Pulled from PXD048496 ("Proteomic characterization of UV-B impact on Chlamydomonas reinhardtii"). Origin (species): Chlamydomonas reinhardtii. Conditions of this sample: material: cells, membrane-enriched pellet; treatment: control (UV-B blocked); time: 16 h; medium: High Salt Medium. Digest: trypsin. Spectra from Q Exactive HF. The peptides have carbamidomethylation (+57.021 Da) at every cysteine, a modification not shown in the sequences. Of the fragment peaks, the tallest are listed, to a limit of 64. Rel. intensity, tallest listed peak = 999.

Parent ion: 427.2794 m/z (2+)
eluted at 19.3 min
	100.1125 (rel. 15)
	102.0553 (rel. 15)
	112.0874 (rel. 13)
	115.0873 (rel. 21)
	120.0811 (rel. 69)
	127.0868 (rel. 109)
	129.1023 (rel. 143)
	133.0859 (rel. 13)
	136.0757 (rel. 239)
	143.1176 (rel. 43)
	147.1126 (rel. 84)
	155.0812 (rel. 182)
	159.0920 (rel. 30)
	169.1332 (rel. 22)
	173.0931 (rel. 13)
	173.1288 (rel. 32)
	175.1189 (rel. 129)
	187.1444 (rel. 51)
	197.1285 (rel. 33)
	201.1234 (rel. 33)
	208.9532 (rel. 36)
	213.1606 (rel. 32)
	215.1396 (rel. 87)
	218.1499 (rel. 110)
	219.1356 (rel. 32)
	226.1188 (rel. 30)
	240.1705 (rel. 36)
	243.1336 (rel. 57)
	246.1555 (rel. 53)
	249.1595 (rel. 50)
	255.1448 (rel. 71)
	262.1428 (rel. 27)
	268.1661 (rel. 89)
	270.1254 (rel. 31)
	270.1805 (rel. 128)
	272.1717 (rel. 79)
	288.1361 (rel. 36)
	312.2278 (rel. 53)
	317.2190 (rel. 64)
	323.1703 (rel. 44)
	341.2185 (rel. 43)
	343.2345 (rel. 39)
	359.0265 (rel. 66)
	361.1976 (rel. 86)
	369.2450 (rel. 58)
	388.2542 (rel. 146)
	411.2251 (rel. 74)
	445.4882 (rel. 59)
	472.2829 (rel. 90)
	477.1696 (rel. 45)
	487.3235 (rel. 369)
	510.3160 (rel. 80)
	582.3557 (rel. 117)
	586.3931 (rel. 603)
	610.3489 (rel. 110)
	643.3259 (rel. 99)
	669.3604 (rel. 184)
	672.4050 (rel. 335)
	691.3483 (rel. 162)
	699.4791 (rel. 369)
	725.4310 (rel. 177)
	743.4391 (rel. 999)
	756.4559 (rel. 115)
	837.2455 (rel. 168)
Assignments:
- 127.0868: a2
- 129.1023: y1-H2O
- 147.1126: y1
- 155.0812: b2
- 201.1234: y2-NH3
- 218.1499: y2
- 240.1705: a3
- 268.1661: b3
- 270.1805: internal VVA
- 312.2278: internal LVV
- 317.2190: y3
- 341.2185: internal VAVA
- 388.2542: y4
- 487.3235: y5
- 586.3931: y6
- 699.4791: y7
ID: GPLVVAVAK
Conf.: very high
PTMs: none
Formula: C40H72N10O10
Theoretical neutral mass: 852.5433 Da
Precursor error: +1.1 ppm
Matched intensity: 36%